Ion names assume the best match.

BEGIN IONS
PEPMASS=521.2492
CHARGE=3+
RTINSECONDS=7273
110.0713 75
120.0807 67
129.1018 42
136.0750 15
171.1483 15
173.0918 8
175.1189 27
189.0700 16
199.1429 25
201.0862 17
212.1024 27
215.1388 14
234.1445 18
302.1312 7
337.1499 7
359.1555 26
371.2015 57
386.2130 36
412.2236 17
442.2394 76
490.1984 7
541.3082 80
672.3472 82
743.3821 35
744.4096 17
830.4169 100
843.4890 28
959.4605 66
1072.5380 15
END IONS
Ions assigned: imm(H) 110.07, y1-H2O 129.10, internal TA 173.09, b2 189.07, internal AE 201.09, y2 234.14, internal TAE 302.13, internal GTAE 359.16, y3 371.20, y4 442.24, b5 490.20, y5 541.31, y6 672.35, y7 743.38, y8 830.42, y9 959.46, y10 1072.54
Sequence: MGTAEIESAMVAHSK - 0.99
Modifications: none; Matched intensity: 71%; Backbone bonds with an ion: 10 of 14; From protein: Acetyl-coenzyme A synthetase 1 (acsA1, Q88EH6); Location: 527-541; Observed mass: 1560.726 Da

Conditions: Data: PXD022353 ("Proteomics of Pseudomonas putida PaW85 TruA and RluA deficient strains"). The sample was sourced from Pseudomonas putida KT2440. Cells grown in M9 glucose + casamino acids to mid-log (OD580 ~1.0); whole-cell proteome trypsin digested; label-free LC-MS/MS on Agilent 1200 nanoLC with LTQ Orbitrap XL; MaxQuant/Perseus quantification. Conditions of this sample: strain: PaW85 (KT2440 isogenic); material: whole cells; genotype: wild type; medium: M9 glucose + casamino acids; time: mid-log phase. Proteolytic enzyme: trypsin. Instrument of acquisition: LTQ Orbitrap XL.